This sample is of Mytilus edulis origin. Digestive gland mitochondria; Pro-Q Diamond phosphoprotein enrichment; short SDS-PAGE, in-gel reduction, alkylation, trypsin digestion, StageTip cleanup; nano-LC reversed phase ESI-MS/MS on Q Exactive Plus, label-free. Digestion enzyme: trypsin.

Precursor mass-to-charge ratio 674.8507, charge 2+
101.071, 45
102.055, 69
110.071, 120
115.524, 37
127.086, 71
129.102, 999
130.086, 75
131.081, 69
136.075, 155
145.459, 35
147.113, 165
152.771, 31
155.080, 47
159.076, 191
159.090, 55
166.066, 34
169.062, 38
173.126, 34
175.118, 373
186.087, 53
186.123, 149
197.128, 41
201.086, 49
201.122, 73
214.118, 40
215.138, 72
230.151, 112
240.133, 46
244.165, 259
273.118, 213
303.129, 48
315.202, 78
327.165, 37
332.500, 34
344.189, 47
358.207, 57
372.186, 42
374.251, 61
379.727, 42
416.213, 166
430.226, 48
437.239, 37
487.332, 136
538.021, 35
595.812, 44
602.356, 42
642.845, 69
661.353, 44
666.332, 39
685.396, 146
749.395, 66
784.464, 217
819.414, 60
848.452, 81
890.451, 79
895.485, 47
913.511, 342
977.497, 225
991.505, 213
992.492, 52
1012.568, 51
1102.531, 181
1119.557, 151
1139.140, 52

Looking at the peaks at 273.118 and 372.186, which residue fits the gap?
Gap of 99.068 observed, consistent with residue mass 99.068 for valine (V).

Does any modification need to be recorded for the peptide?
Yes - oxidation on M7.

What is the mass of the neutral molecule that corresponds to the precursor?
1347.687 Da. Working: subtract the proton mass 1.00728 from the m/z, then multiply by 2.

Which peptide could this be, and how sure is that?
  SANVEVM[Oxidation]DIAKR (99%)

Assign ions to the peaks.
[(102.055, "immonium E"), (131.081, "a2"), (159.076, "b2"), (175.118, "y1"), (273.118, "b3"), (344.189, "a4"), (372.186, "b4"), (374.251, "y3"), (487.332, "y4"), (595.812, "y10 2+"), (602.356, "y5"), (642.845, "prec-CH4SO 2+"), (666.332, "prec-NH3 2+"), (685.396, "y6-CH4SO"), (749.395, "y6"), (784.464, "y7-CH4SO"), (848.452, "y7"), (913.511, "y8-CH4SO"), (977.497, "y8"), (1012.568, "y9-CH4SO")]

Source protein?
Glycine cleavage system P protein (MEDL_18607, A0A8S3R8L1), residues 858 to 869.

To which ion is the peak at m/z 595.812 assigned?
m/z 595.812: y10 2+, the last 10 residues (NVEVMDIAKR), charge 2+.

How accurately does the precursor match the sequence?
Calculated m/z 674.8481 implies an error of +3.9 ppm.